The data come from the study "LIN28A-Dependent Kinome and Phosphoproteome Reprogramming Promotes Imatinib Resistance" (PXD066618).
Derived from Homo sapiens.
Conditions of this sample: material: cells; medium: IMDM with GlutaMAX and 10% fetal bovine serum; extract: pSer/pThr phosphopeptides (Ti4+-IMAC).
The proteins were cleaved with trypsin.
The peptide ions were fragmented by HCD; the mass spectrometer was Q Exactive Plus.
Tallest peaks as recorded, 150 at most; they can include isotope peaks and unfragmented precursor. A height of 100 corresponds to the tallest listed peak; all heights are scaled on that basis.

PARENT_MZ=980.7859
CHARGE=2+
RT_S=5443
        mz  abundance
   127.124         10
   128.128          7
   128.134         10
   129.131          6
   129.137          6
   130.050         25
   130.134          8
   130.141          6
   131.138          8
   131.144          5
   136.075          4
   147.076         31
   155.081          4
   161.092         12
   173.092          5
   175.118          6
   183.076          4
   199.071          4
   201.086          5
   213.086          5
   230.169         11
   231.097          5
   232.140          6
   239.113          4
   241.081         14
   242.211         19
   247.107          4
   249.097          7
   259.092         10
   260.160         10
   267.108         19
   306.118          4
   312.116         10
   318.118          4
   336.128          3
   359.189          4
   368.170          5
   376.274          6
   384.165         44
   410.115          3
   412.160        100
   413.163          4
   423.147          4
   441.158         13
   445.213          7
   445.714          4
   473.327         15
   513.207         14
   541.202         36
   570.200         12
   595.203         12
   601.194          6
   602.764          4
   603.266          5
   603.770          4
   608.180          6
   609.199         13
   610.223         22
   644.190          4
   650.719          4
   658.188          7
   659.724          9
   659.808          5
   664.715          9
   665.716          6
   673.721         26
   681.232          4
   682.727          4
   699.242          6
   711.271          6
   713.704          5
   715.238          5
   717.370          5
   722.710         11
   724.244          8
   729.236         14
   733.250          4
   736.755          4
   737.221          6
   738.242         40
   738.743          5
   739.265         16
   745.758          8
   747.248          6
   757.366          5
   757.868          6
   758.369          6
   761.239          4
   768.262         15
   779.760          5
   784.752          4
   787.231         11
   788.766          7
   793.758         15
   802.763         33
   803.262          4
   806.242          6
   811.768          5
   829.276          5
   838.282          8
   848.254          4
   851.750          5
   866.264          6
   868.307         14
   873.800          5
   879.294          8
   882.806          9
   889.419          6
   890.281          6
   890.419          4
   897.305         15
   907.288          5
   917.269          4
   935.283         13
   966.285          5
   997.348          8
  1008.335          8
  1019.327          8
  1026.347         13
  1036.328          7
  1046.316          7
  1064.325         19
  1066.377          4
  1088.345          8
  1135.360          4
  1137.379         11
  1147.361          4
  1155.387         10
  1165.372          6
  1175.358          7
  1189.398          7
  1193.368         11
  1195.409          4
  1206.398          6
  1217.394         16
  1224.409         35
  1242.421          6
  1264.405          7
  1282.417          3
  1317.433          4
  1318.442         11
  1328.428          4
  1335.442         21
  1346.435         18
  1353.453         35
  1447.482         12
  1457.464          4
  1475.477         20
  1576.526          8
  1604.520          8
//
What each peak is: -
Assignment: no peptide assigned